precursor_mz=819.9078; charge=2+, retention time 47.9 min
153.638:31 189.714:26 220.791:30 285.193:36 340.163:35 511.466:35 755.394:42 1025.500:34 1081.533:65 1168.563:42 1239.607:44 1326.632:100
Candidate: AGAISASGPELEGAGHSK - 60% or anything else - 40%
Assigned peaks:
153.638 31 ?
189.714 26 ?
220.791 30 ?
285.193 36 ?
340.163 35 ?
511.466 35 ?
755.394 42 ?
1025.500 34 ?
1081.533 65 y11
1168.563 42 y12
1239.607 44 y13
1326.632 100 y14

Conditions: The biological source of the sample is Mus musculus. Digested with trypsin. The fragmentation method was HCD, and the measurements were made on Orbitrap Exploris 480.